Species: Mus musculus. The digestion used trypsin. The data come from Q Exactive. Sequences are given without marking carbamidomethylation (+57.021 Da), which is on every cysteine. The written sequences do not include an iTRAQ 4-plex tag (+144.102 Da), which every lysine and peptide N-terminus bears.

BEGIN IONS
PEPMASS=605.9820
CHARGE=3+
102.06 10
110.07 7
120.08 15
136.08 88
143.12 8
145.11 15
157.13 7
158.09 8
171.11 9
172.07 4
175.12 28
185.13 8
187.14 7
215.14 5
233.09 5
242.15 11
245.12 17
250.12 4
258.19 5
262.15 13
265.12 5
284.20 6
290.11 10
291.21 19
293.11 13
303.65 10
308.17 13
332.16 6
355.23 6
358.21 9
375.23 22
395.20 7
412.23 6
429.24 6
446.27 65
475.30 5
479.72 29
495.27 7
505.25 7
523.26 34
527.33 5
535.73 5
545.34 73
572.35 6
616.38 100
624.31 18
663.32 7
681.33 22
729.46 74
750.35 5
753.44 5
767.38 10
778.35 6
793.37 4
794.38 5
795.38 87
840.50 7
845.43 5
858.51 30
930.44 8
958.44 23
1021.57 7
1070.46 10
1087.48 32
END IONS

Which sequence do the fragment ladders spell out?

The 3+ precursor ion, m/z 605.9820, has neutral mass 1814.924 Da.

y ladder (C-terminus first), start = water + proton (19.018):
y1 175.12: +156.10 = R
y2 262.15: +87.03 = S
y3 375.23: +113.08 = L/I
y4 446.27: +71.04 = A
y5 545.34: +99.07 = V
y6 616.38: +71.04 = A
y7 729.46: +113.08 = L/I
y8 858.51: +129.05 = E
y9 1021.57: +163.06 = Y
How far from the last y ion to MH+? 794.36 = a gap that this step does not resolve

Start at 1.007 (a proton) and follow the b series from the N-terminus:
b1 308.17: +307.16 = Y with the terminal +144.10
b2 395.20: +87.03 = S
b3 523.26: +128.06 = Q
b4 624.31: +101.05 = T
b5 681.33: +57.02 = G
b6 795.38: +114.05 = N
b7 958.44: +163.06 = Y
b8 1087.48: +129.04 = E

The match is YSQTGNYELAVALSR (calculated mass 1814.928 Da). The ladders do not distinguish L from I.

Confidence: 99%
Explained peaks:
175.12 → y_1
262.15 → y_2
375.23 → y_3
446.27 → y_4
545.34 → y_5
616.38 → y_6
729.46 → y_7
858.51 → y_8
1021.57 → y_9
308.17 → b_1
395.20 → b_2
523.26 → b_3
624.31 → b_4
681.33 → b_5
795.38 → b_6
958.44 → b_7
1087.48 → b_8
158.09 → y_1-NH3
245.12 → y_2-NH3
358.21 → y_3-NH3
429.24 → y_4-NH3
527.33 → y_5-H2O
840.50 → y_8-H2O
505.25 → b_3-H2O
663.32 → b_5-H2O
778.35 → b_6-NH3
1070.46 → b_8-NH3
495.27 → a_3
767.38 → a_6
930.44 → a_7
143.12 → internal AV-CO
157.13 → internal LA-CO
171.11 → internal AV
172.07 → internal GN
185.13 → internal LA
242.15 → internal AVA
265.12 → internal YE-CO
284.20 → internal LAV
293.11 → internal YE
355.23 → internal LAVA
102.06 → immonium E
136.08 → immonium Y
145.11 → tag ion